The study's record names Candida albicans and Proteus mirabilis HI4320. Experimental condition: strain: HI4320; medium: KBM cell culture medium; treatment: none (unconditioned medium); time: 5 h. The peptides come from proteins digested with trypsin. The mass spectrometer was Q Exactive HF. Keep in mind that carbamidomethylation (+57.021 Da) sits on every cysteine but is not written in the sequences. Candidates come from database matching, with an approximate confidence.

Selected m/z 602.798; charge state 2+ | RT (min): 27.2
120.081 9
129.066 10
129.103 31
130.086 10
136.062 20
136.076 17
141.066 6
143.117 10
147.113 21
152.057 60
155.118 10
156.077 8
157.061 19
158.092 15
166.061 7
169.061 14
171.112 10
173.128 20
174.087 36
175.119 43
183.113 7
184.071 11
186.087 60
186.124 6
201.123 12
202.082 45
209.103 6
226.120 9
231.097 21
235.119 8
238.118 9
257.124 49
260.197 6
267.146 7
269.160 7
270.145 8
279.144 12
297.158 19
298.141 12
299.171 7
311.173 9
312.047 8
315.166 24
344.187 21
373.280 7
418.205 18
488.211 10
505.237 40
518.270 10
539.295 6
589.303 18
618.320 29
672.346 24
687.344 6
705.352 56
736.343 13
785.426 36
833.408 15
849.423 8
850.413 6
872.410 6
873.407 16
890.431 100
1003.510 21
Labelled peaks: {"175.119": "y1 +R", "418.205": "y4 +GGE", "505.237": "y5 +S", "618.320": "y6 +L", "705.352": "y7 +S", "833.408": "y8 +Q", "890.431": "y9 +G", "1003.510": "y10 +L", "202.082": "b2 +NS", "315.166": "b3 +L", "158.092": "y1-17", "488.211": "y5-17", "687.344": "y7-18", "873.407": "y9-17", "184.071": "b2-18", "297.158": "b3-18", "298.141": "b3-17", "174.087": "a2", "143.117": "internal-LG-28", "171.112": "internal-LG", "173.128": "internal-SL-28", "183.113": "internal-SL-18", "201.123": "internal-SL", "299.171": "internal-LGQ"}
Putative peptide: NSLGQSLSGGER
Certainty: high
Next best: none found
Formula: C47H81N17O20 | Theoretical neutral mass: 1203.5844 Da | Taxon: Proteus mirabilis | Precursor neutral mass: 1203.581 Da | Stretches of unproven order: N1-S2, G9-E11
Probably co-isolated: ANAVIM(+15.99)ATGGAGR [z=2] - b2 186.087, b3 257.124, y6 518.270, y7 589.303, y8 736.343, y9 849.423